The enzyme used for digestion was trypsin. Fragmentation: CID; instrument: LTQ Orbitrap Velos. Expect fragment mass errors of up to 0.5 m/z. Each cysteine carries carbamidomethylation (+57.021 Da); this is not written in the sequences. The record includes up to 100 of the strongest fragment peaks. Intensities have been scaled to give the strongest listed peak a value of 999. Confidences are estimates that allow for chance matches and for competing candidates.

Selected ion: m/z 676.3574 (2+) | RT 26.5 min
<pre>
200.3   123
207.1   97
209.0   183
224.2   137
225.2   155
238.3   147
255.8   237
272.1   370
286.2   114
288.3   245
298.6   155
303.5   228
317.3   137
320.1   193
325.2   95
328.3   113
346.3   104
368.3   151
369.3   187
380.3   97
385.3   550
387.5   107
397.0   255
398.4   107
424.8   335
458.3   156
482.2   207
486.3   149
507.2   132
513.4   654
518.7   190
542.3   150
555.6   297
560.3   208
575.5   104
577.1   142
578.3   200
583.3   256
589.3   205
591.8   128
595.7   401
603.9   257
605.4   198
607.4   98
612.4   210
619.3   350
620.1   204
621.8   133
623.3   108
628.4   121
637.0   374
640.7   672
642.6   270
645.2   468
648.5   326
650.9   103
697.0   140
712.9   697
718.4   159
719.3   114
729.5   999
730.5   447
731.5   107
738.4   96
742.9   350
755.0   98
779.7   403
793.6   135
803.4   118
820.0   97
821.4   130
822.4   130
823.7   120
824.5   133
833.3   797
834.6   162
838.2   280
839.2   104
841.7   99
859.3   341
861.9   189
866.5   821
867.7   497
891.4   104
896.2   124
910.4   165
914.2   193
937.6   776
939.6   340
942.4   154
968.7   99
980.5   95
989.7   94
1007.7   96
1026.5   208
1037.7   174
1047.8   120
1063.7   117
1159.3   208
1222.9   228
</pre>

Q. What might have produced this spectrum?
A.
1. EWVAHSEKLPR (confident)

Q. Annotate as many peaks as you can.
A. 272.1 (y2), 385.3 (y3), 513.4 (y4), 642.6 (y5), 729.5 (y6), 866.5 (y7), 937.6 (y8), 486.3 (b4), 623.3 (b5), 368.3 (y3-17), 605.4 (b5-18), 821.4 (b7-18), 458.3 (a4), 730.5 (y6+i), 867.7 (y7+i)